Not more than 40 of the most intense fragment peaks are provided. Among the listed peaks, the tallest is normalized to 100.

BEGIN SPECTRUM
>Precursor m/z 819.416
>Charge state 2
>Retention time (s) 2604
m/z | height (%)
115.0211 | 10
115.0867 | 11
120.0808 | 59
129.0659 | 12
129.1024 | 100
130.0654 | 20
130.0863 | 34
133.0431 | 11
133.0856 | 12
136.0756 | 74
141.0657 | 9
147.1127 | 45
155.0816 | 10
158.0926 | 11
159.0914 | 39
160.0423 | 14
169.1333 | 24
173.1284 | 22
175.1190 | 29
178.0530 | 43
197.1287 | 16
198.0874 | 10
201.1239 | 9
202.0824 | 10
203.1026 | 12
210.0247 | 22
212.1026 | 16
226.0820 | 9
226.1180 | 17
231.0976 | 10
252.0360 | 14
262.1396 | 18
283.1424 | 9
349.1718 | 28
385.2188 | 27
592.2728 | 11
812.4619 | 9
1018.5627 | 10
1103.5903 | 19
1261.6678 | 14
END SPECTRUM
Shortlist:
* RLDVTVQSFGWSDK (0.99)
Modifications: none
Theoretical neutral mass: 1636.8209 Da
Intensity explained: 44%
Cleavages seen: 7 of 13
Measured neutral mass: 1636.817 Da
Stretches of unproven order: R1-D3, V4-Q7, S8-F9
Fragment annotation:
Imm-F: 120.0808
y1-H2O: 129.1024
y1-NH3: 130.0863
y1: 147.1127
Imm-W: 159.0914
y2: 262.1396
y3: 349.1718
b3: 385.2188
y5: 592.2728
b7: 812.4619
b10: 1103.5903

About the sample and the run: Species sampled: Xenopus laevis. Conditions of this sample: material: oocyte lysate, cross-linked, size-exclusion void-volume fractions; time: stage II oocyte. Digestion was done with trypsin. MS instrument: Q Exactive.